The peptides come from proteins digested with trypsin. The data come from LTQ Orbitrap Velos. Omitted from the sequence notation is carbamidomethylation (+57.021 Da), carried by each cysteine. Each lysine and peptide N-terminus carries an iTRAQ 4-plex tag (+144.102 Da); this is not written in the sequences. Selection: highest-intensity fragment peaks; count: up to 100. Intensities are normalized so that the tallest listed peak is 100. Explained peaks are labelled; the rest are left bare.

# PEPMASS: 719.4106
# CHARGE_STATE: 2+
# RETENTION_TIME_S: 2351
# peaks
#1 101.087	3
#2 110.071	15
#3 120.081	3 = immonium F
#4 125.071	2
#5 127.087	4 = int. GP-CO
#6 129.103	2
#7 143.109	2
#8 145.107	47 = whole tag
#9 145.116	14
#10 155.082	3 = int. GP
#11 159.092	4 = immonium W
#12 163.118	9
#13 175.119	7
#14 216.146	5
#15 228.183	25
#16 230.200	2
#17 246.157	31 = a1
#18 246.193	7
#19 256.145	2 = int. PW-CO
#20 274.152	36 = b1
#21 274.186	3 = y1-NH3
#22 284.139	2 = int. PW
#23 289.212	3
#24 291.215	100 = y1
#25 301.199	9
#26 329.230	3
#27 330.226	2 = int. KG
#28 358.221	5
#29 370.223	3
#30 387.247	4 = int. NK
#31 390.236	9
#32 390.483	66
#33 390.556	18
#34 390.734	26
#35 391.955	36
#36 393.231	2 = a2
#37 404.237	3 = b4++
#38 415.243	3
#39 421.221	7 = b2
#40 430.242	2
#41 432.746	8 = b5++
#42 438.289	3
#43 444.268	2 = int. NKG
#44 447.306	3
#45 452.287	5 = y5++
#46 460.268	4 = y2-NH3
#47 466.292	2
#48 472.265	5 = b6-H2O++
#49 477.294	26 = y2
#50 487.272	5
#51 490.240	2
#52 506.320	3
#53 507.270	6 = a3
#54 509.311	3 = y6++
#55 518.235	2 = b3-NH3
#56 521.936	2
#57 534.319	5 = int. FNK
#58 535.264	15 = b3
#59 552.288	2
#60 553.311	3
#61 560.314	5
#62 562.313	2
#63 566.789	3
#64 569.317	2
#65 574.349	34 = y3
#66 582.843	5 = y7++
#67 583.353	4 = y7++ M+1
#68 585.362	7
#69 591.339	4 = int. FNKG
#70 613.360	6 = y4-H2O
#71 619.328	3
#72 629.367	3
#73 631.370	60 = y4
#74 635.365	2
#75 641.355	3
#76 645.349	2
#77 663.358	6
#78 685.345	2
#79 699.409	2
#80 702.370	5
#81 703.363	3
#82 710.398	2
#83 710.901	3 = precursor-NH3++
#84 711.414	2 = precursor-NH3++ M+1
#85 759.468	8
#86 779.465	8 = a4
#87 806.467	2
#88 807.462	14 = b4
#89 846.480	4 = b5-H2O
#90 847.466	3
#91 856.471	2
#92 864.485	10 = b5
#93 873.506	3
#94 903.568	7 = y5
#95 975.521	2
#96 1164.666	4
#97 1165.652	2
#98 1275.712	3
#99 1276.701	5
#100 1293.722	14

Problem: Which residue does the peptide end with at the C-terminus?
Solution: Lysine, written K.

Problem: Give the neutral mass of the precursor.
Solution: 1436.807 Da; that is (m/z − 1.00728) times 2.

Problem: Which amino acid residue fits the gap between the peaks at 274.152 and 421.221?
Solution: A residue mass of 147.068, that of phenylalanine (F), matches the observed gap of 147.069.

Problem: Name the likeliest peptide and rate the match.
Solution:
* EFNKGPWK, 99%

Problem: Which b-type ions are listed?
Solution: b1, b2, b3, b4 and b5.

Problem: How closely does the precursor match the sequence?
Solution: The m/z calculates to 719.4144, so the error is -5.2 ppm.

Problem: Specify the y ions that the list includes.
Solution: y1, y2, y3, y4, y5, y6 and y7.

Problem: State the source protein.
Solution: DNA damage-binding protein 1 (DDB1, Q16531), residues 201 to 208.